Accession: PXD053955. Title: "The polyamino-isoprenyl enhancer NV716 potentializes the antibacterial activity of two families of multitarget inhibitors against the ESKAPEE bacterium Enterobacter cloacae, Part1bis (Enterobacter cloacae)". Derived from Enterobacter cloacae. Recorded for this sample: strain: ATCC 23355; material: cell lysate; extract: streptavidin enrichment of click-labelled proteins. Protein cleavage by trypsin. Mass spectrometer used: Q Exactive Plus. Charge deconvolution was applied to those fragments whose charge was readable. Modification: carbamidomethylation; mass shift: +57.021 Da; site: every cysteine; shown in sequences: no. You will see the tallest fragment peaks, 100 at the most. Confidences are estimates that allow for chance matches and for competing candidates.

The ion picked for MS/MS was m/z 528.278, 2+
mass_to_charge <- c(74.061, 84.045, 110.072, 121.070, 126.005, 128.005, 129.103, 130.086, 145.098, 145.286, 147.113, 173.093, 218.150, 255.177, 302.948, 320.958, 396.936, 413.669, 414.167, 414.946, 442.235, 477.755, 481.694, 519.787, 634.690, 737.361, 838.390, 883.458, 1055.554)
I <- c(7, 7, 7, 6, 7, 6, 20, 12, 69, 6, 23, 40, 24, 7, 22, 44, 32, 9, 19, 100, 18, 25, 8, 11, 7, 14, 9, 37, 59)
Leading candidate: TAGDEKHVAK
Chance of being right: 0.90
Molecular formula: C44H74N14O16
Calculated mass: 1054.5407 Da
Bond coverage: 4 of 9
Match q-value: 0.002
Taxon: Enterobacter cloacae
Measured neutral mass: 1054.541 Da
Annotated peaks:
74.061: a1+
84.045: immonium E-H2O
110.072: immonium H
129.103: y1-H2O+
130.086: y1-NH3+
145.098: a2+
147.113: y1+
173.093: b2+
218.150: y2+
442.235: y8++
477.755: y9++
883.458: y8+
1055.554: precursor+